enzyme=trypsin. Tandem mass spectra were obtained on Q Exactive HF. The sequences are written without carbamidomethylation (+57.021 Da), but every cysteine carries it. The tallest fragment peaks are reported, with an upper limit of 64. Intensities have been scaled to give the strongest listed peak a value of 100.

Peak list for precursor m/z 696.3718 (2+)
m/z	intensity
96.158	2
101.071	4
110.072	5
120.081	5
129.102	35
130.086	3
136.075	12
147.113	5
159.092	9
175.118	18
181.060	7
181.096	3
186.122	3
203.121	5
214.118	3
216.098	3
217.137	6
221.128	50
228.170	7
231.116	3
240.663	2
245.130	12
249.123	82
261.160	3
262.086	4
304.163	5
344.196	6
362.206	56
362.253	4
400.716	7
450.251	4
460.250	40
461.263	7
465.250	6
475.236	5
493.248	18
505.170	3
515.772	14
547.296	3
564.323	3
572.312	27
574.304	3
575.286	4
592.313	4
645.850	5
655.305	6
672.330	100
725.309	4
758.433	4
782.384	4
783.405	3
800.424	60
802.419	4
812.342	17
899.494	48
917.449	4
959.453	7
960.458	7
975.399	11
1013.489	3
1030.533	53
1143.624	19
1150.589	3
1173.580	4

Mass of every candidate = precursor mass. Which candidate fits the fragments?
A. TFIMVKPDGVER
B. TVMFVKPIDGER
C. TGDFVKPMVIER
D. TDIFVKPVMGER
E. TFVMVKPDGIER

Choose A, TFIMVKPDGVER. Matching the b and y ions to the spectrum gives 17 for A, 3 for B, 3 for C, 3 for D and 6 for E.

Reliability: confident
Peak labels: y6 = 672.330; b2 = 249.123; y7 = 800.424; b3 = 362.206; y9 = 1030.533; a2 = 221.128; y8 = 899.494; y4 = 460.250; y10^2 = 572.312; y10 = 1143.624; y1 = 175.118; b4 = 493.248; y9^2 = 515.772; internal IM = 245.130; internal VK = 228.170; y7^2 = 400.716; a4 = 465.250; y6-NH3 = 655.305; internal IM-CO = 217.137; b3-H2O = 344.196; y2 = 304.163; Imm-F = 120.081; y11^2 = 645.850; internal MV-CO = 203.121; b4-H2O = 475.236; b5 = 592.313; y8^2 = 450.251; internal FI = 261.160; a5 = 564.323; y7-NH3 = 783.405; internal MV = 231.116; b5-H2O = 574.304